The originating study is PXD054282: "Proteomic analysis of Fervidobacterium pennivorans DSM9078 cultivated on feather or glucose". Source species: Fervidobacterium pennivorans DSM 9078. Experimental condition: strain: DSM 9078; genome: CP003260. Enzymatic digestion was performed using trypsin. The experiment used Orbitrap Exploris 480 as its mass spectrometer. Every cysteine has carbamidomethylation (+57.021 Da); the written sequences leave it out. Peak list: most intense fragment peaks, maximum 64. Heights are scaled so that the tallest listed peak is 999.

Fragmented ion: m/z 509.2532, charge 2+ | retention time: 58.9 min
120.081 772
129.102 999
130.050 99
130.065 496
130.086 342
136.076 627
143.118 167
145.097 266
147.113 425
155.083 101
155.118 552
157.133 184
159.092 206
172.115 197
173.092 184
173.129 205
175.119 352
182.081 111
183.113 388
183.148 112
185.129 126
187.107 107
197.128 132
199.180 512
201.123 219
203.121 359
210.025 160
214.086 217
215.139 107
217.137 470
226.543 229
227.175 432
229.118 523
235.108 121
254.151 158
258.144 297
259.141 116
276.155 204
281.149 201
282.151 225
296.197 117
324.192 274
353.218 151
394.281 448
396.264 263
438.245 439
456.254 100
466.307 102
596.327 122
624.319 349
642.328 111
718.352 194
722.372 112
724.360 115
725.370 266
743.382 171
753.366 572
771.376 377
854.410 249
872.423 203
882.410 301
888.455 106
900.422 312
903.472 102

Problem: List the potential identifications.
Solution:
#1 EGIRWEEV (99%)

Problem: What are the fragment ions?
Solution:
mz,ion
718.352,y5
888.455,y7 +GI
456.254,b4
642.328,b5 +W
771.376,b6 +E
900.422,b7 +E
229.118,y2-H2O
438.245,b4-H2O
624.319,b5-H2O
753.366,b6-H2O
882.410,b7-H2O
743.382,a6
872.423,a7
159.092,imm. W

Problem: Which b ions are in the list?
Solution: b4, b5, b6 and b7.

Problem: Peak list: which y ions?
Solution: y5 and y7.

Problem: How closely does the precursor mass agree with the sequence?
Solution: m/z calculated: 509.2536. Resulting error: -0.8 ppm.